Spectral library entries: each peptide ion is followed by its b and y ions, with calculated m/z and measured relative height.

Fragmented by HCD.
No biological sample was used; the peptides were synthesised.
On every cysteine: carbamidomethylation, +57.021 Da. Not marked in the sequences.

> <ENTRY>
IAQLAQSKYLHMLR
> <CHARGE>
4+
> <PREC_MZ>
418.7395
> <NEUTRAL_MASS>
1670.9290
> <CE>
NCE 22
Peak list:
175.119	0.02 <y1>
185.128	0.20 <b2>
278.655	0.06 <y4²⁺>
288.203	0.02 <y2>
313.187	0.10 <b3>
335.197	0.01 <y5²⁺>
392.550	0.02 <y9³⁺>
416.229	0.07 <y10³⁺>
416.729	0.03 <y6²⁺>
418.572	0.04 <b11³⁺>
419.243	0.32 <y3>
426.271	0.01 <b4>
453.924	0.17 <y11³⁺>
480.776	0.02 <y7²⁺>
496.610	0.36 <y12³⁺>
520.289	1.00 <y13³⁺>
524.292	0.13 <y8²⁺>
556.302	0.07 <y4>
588.321	0.11 <y9²⁺>
623.840	0.42 <y10²⁺>
669.386	0.02 <y5>
680.382	0.52 <y11²⁺>
744.411	0.01 <y12²⁺>
832.450	0.04 <y6>
960.545	0.01 <y7>
1003.557	0.01 <b9>
1047.577	0.01 <y8>

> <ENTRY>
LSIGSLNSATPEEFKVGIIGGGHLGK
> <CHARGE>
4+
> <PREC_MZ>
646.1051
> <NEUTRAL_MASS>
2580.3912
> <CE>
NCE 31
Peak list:
147.113	0.06 <y1>
201.123	0.37 <b2>
204.134	0.07 <y2>
284.664	0.01 <y6²⁺>
313.174	0.07 <y7²⁺>
314.207	0.01 <b3>
317.218	0.07 <y3>
369.716	0.10 <y8²⁺>
371.229	0.04 <b4>
426.259	0.01 <y9²⁺>
454.277	0.03 <y4>
454.769	0.01 <y10²⁺>
458.261	0.04 <b5>
511.299	0.02 <y5>
546.638	0.68 <y16³⁺>
568.320	0.10 <y6>
571.345	0.03 <b6>
580.321	0.13 <y17³⁺>
625.342	0.47 <y7>
641.885	0.08 <y13²⁺>
685.388	0.05 <b7>
706.406	0.11 <y14²⁺>
738.426	0.18 <y8>
770.928	0.11 <y15²⁺>
772.420	0.07 <b8>
794.432	0.04 <y24³⁺>
812.436	0.03 <b25³⁺>
819.454	1.00 <y16²⁺>
843.457	0.05 <b9>
851.510	0.03 <y9>
869.978	0.22 <y17²⁺>
905.497	0.07 <y18²⁺>
908.531	0.20 <y10>
944.505	0.02 <b10>
949.013	0.07 <y19²⁺>
1006.034	0.09 <y20²⁺>
1007.600	0.10 <y11>
1062.576	0.01 <y21²⁺>
1134.603	0.02 <y23²⁺>
1282.763	0.01 <y13>

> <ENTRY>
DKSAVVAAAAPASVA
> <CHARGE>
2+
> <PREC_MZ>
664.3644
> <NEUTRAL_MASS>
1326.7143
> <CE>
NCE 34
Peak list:
189.123	0.29 <y2>
244.129	0.08 <b2>
276.155	0.08 <y3>
331.161	0.04 <b3>
336.190	0.05 <b7²⁺>
347.193	0.02 <y4>
371.708	0.21 <b8²⁺>
402.198	0.09 <b4>
407.227	0.26 <b9²⁺>
442.745	0.10 <b10²⁺>
444.245	0.71 <y5>
491.272	0.05 <b11²⁺>
501.267	0.21 <b5>
515.282	0.13 <y6>
526.790	0.02 <b12²⁺>
600.335	0.23 <b6>
671.372	0.25 <b7>
728.394	0.02 <y9>
742.409	0.35 <b8>
813.446	0.51 <b9>
884.484	1.00 <b10>
1052.573	0.06 <b12>
1139.605	0.08 <b13>

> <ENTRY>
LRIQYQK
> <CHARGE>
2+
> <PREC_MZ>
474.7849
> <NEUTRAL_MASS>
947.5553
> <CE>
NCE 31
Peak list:
147.113	0.53 <y1>
256.171	0.08 <b4²⁺>
270.192	0.16 <b2>
275.171	0.09 <y2>
337.703	0.12 <b5²⁺>
383.277	0.06 <b3>
401.732	0.02 <b6²⁺>
438.235	0.14 <y3>
511.335	0.99 <b4>
566.293	0.05 <y4>
674.398	1.00 <b5>
679.377	0.15 <y5>
802.457	0.90 <b6>
835.478	0.02 <y6>

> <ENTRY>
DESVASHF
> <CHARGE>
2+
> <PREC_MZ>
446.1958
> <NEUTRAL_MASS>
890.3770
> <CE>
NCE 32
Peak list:
166.086	1.00 <y1>
245.077	0.24 <b2>
303.145	0.37 <y2>
332.109	0.06 <b3>
390.177	0.14 <y3>
461.214	0.25 <y4>
647.315	0.24 <y6>

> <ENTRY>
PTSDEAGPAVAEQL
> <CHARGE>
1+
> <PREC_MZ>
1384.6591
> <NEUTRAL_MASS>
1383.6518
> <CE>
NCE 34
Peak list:
132.102	0.02 <y1>
199.108	0.19 <b2>
260.160	0.18 <y2>
286.140	0.11 <b3>
389.203	0.03 <y3>
401.167	1.00 <b4>
460.240	0.07 <y4>
530.209	0.71 <b5>
559.309	0.08 <y5>
601.246	0.64 <b6>
658.268	0.38 <b7>
755.321	0.20 <b8>
784.420	0.14 <y8>
826.358	0.90 <b9>
925.426	0.37 <b10>
996.463	0.17 <b11>
1125.506	0.08 <b12>

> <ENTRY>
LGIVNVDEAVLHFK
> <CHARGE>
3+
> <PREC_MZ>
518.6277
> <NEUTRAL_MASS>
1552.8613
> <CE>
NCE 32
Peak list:
147.113	0.33 <y1>
171.113	0.50 <b2>
284.197	0.40 <b3>
294.181	0.28 <y2>
383.265	0.15 <b4>
431.240	0.50 <y3>
497.308	0.10 <b5>
529.287	0.14 <y9²⁺>
544.324	0.43 <y4>
586.309	0.33 <y10²⁺>
635.843	0.28 <y11²⁺>
643.393	0.28 <y5>
711.404	0.11 <b7>
714.430	0.43 <y6>
720.896	0.13 <y13²⁺>
840.446	0.06 <b8>
843.472	0.35 <y7>
958.499	1.00 <y8>
1057.568	0.28 <y9>
1171.611	0.31 <y10>
1270.679	0.06 <y11>

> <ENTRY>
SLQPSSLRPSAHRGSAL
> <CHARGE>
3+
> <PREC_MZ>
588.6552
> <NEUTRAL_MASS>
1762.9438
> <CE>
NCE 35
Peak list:
132.102	0.01 <y1>
201.123	0.12 <b2>
329.182	0.03 <b3>
448.241	0.02 <y9²⁺>
526.291	0.02 <y10²⁺>
527.288	0.02 <b10²⁺>
582.833	0.03 <y11²⁺>
626.349	0.05 <y12²⁺>
669.865	0.13 <y13²⁺>
709.387	0.07 <b13²⁺>
711.390	0.02 <y7>
718.392	1.00 <y14²⁺>
782.421	0.13 <y15²⁺>
798.422	0.02 <y8>
895.474	0.10 <y9>

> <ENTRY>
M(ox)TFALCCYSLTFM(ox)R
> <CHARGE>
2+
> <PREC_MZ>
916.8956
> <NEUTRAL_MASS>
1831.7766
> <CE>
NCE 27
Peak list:
175.119	0.12 <y1>
249.090	0.57 <b2>
322.154	0.12 <y2>
396.159	0.40 <b3>
467.196	0.42 <b4>
469.223	0.26 <y3>
570.270	0.40 <y4>
580.280	0.17 <b5>
627.259	0.06 <y9²⁺>
683.354	0.16 <y5>
740.311	0.11 <b6>
770.387	0.37 <y6>
792.854	0.12 <y12²⁺>
933.450	0.28 <y7>
1063.405	0.05 <b8>
1093.480	0.54 <y8>
1253.511	1.00 <y9>
1366.595	0.58 <y10>
1437.632	0.44 <y11>
1584.701	0.14 <y12>

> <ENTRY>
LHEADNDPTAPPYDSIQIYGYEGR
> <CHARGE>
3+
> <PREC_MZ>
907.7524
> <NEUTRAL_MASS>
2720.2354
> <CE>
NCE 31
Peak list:
175.119	0.04 <y1>
181.095	0.09 <y3²⁺>
226.119	0.01 <b4²⁺>
232.140	0.13 <y2>
251.150	0.15 <b2>
361.183	0.05 <y3>
372.669	0.01 <y6²⁺>
380.193	0.13 <b3>
398.167	0.02 <b7²⁺>
446.693	0.02 <b8²⁺>
451.230	0.06 <b4>
497.217	0.01 <b9²⁺>
524.246	0.06 <y4>
532.736	0.01 <b10²⁺>
566.257	0.06 <b5>
581.262	0.29 <b11²⁺>
581.268	0.29 <y5>
593.299	0.01 <y10²⁺>
680.300	0.05 <b6>
744.331	0.43 <y6>
780.870	0.07 <y13²⁺>
795.327	0.42 <b7>
812.350	0.02 <b15²⁺>
829.396	1.00 <y14²⁺>
857.415	0.24 <y7>
892.380	0.01 <b8>
985.474	0.35 <y8>
993.427	0.07 <b9>
1064.464	0.41 <b10>
1098.558	0.07 <y9>
1161.517	0.01 <b11>
1185.590	0.17 <y10>
1300.617	0.11 <y11>
1463.680	0.06 <y12>
1560.733	0.16 <y13>
1657.786	0.11 <y14>
1728.823	0.01 <y15>

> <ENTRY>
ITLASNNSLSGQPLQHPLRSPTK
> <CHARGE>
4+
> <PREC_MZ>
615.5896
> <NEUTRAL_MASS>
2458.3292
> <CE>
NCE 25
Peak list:
147.113	0.01 <y1>
215.139	0.29 <b2>
328.223	0.02 <b3>
345.213	0.01 <y3>
355.205	0.01 <y9³⁺>
399.260	0.06 <b4>
399.745	0.01 <y7²⁺>
425.251	0.09 <y11³⁺>
432.245	0.01 <y4>
467.937	0.01 <y12³⁺>
468.275	0.03 <y8²⁺>
486.292	0.01 <b5>
486.944	0.01 <y13³⁺>
515.955	0.07 <y14³⁺>
532.304	0.01 <y9²⁺>
553.649	0.04 <y15³⁺>
582.660	0.01 <y16³⁺>
588.846	0.02 <y10²⁺>
600.335	0.03 <b6>
620.674	0.01 <y17³⁺>
637.372	0.66 <y11²⁺>
658.689	0.01 <y18³⁺>
687.699	0.04 <y19³⁺>
701.402	0.06 <y12²⁺>
705.715	0.05 <b20³⁺>
711.378	0.04 <y20³⁺>
714.378	0.06 <b7>
729.912	0.30 <y13²⁺>
738.066	0.02 <b21³⁺>
749.073	0.12 <y21³⁺>
771.749	0.01 <b22³⁺>
773.428	1.00 <y14²⁺>
782.756	0.04 <y22³⁺>
798.483	0.03 <y7>
801.410	0.10 <b8>
829.970	0.25 <y15²⁺>
873.487	0.07 <y16²⁺>
914.494	0.02 <b9>
930.508	0.02 <y17²⁺>
935.542	0.01 <y8>
987.529	0.01 <y18²⁺>
1001.526	0.01 <b10>
1031.045	0.02 <y19²⁺>
1058.069	0.01 <b20²⁺>
1058.548	0.01 <b11>
1063.601	0.01 <y9>
1066.564	0.01 <y20²⁺>
1186.606	0.01 <b12>
1273.738	0.01 <y11>

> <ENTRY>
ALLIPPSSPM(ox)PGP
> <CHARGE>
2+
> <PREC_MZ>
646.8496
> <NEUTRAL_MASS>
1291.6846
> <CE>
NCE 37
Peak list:
116.071	0.18 <y1>
173.092	0.16 <y2>
185.128	1.00 <b2>
270.145	0.65 <y3>
298.213	0.77 <b3>
514.233	0.09 <y5>
785.350	0.07 <y8>
882.403	0.35 <y9>

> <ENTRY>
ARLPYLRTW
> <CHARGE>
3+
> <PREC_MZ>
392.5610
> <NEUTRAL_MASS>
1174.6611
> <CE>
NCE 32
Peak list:
171.118	0.01 <b3²⁺>
205.097	0.03 <y1>
219.645	0.01 <b4²⁺>
228.146	0.34 <b2>
288.169	0.01 <y4²⁺>
301.176	0.01 <b5²⁺>
306.145	0.06 <y2>
341.230	1.00 <b3>
418.227	0.01 <y6²⁺>
435.769	0.04 <b7²⁺>
438.282	0.03 <b4>
462.246	0.27 <y3>
486.293	0.01 <b8²⁺>
552.819	0.01 <y8²⁺>
575.330	0.67 <y4>
601.346	0.16 <b5>
714.430	0.01 <b6>
738.393	0.17 <y5>
835.446	0.01 <y6>